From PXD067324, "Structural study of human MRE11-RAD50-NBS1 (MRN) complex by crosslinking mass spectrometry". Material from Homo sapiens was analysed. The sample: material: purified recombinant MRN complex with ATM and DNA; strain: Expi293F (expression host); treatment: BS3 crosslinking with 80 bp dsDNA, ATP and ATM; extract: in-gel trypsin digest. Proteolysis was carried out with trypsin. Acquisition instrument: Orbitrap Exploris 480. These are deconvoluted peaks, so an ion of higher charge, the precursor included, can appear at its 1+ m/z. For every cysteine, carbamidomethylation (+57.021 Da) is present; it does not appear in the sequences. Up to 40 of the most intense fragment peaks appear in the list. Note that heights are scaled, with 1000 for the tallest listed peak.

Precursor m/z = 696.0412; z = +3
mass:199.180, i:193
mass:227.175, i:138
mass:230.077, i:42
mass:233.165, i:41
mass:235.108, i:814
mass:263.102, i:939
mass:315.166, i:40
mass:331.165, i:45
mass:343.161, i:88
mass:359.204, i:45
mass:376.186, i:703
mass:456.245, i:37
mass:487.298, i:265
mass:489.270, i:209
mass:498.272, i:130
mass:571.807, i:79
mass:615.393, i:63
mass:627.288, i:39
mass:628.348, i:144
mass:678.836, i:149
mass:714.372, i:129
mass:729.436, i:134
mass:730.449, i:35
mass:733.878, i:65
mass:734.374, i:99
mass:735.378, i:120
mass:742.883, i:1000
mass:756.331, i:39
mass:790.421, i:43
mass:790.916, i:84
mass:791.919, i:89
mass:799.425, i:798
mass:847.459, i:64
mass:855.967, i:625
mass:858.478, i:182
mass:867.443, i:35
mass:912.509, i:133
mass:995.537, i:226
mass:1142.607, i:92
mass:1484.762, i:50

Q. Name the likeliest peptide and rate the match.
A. DFILLGGDLFHENKPSRK, probability 99%

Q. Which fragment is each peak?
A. [(487.298, "y4"), (615.393, "y5"), (729.436, "y6"), (858.478, "y7"), (995.537, "y8"), (498.272, "y8^2+"), (1142.607, "y9"), (571.807, "y9^2+"), (628.348, "y10^2+"), (714.372, "y12^2+"), (1484.762, "y13"), (742.883, "y13^2+"), (799.425, "y14^2+"), (855.967, "y15^2+"), (912.509, "y16^2+"), (263.102, "b2"), (376.186, "b3"), (489.270, "b4"), (733.878, "y13-H2O^2+"), (734.374, "y13-NH3^2+"), (790.421, "y14-H2O^2+"), (790.916, "y14-NH3^2+"), (847.459, "y15-NH3^2+"), (235.108, "a2"), (199.180, "internal IL-CO"), (227.175, "internal IL"), (230.077, "internal GGD"), (343.161, "internal LGGD")]

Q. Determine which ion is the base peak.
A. Peak m/z 742.883 -> y13^2+: the last 13 residues (GGDLFHENKPSRK), charge 2+.

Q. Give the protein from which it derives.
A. Double-strand break repair protein MRE11 (MRE11, P49959), residues 53 to 70.

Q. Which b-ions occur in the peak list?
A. b2, b3 and b4.

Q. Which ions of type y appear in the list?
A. y4, y5, y6, y7, y8, y9, y10, y12, y13, y14, y15 and y16.